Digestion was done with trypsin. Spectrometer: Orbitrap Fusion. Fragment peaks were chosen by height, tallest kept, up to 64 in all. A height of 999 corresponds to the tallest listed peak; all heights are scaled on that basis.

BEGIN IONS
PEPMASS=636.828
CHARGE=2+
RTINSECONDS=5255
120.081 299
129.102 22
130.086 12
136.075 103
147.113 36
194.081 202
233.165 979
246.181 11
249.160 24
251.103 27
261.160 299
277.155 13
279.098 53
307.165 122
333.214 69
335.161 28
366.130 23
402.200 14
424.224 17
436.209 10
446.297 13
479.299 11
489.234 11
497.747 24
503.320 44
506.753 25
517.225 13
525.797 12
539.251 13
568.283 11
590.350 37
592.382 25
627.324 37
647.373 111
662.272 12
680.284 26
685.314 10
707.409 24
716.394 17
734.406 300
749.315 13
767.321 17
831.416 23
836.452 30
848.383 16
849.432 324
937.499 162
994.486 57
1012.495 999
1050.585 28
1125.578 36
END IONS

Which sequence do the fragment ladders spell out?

Converting the precursor at m/z 636.828 (2+) to neutral mass gives 1271.641 Da.

y ions: C-terminus first, starting mass water plus a proton (19.018):
y1 147.113: +128.095 = K
y2 246.181: +99.068 = V
y3 333.214: +87.033 = S
y4 446.297: +113.083 = L/I
y5 503.320: +57.023 = G
y6 590.350: +87.030 = S
y7 647.373: +57.023 = G
y8 734.406: +87.033 = S
y9 849.432: +115.026 = D
y10 1012.495: +163.063 = Y
y11 1125.578: +113.083 = L/I
Gap between the last y ion and the whole peptide (MH+): 147.07 = F

b ladder (N-terminus first), start = proton (1.007):
b2 261.160: +260.153 = a mass that would fit F + L/I
b3 424.224: +163.064 = Y
b4 539.251: +115.027 = D

It matches FIYDSGSGLSVK, which is 1271.640 Da by calculation. The masses do not tell L from I, so that choice is not read from the ladders.

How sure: 0.99
Fragment ions: 120.081: imm. F; 129.102: y1-H2O; 130.086: y1-NH3; 136.075: imm. Y; 147.113: y1; 233.165: a2; 246.181: y2; 249.160: internal IY-CO; 251.103: internal YD-CO; 261.160: b2; 277.155: internal IY; 279.098: internal YD; 333.214: y3; 366.130: internal YDS; 424.224: b3; 446.297: y4; 497.747: y10-H2O²⁺; 503.320: y5; 506.753: y10²⁺; 539.251: b4; 590.350: y6; 647.373: y7; 716.394: y8-H2O; 734.406: y8; 831.416: y9-H2O; 849.432: y9; 994.486: y10-H2O; 1012.495: y10; 1125.578: y11